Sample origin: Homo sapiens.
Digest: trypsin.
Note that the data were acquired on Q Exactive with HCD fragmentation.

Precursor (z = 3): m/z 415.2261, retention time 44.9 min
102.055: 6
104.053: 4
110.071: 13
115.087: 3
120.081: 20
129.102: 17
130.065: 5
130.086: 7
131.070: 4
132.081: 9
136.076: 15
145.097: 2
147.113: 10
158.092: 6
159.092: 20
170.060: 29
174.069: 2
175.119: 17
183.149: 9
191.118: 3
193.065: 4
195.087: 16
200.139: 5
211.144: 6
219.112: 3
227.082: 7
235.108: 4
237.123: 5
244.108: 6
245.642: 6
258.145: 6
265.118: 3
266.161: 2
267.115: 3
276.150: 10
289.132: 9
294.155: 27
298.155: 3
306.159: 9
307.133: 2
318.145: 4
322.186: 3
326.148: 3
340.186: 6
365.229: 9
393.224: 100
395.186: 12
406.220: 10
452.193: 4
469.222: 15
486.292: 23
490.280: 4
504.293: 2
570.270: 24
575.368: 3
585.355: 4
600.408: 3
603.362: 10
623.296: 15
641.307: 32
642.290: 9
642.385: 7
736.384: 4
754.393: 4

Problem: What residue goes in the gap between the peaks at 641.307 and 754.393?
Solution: Gap: 113.086 | Match: leucine or isoleucine (L/I) | Residue mass: 113.084

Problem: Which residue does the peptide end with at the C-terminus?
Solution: Residue: arginine (R).

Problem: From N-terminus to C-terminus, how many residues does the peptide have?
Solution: Residue count: 11.

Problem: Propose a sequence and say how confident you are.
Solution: HGVVPLATYMR (99%)

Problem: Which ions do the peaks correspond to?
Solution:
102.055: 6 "none"
104.053: 4 "imm. M"
110.071: 13 "imm. H"
115.087: 3 "none"
120.081: 20 "none"
129.102: 17 "none"
130.065: 5 "none"
130.086: 7 "none"
131.070: 4 "none"
132.081: 9 "none"
136.076: 15 "imm. Y"
145.097: 2 "none"
147.113: 10 "none"
158.092: 6 "y1-17"
159.092: 20 "none"
170.060: 29 "none"
174.069: 2 "none"
175.119: 17 "y1"
183.149: 9 "internal-PL-28"
191.118: 3 "none"
193.065: 4 "none"
195.087: 16 "b2"
200.139: 5 "none"
211.144: 6 "internal-PL"
219.112: 3 "none"
227.082: 7 "none"
235.108: 4 "none"
237.123: 5 "internal-TY-28"
244.108: 6 "none"
245.642: 6 "b5^2"
258.145: 6 "none"
265.118: 3 "internal-TY"
266.161: 2 "a3"
267.115: 3 "none"
276.150: 10 "none"
289.132: 9 "y2-17"
294.155: 27 "b3"
298.155: 3 "none"
306.159: 9 "y2"
307.133: 2 "none"
318.145: 4 "none"
322.186: 3 "none"
326.148: 3 "none"
340.186: 6 "none"
365.229: 9 "a4"
393.224: 100 "b4"
395.186: 12 "none"
406.220: 10 "none"
452.193: 4 "y3-17"
469.222: 15 "y3"
486.292: 23 "none"
490.280: 4 "b5"
504.293: 2 "none"
570.270: 24 "y4"
575.368: 3 "a6"
585.355: 4 "b6-18"
600.408: 3 "none"
603.362: 10 "b6"
623.296: 15 "y5-18"
641.307: 32 "y5"
642.290: 9 "none"
642.385: 7 "none"
736.384: 4 "y6-18"
754.393: 4 "y6"

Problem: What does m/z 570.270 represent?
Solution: m/z 570.270, ion y4, the last 4 residues (TYMR), charge 1+.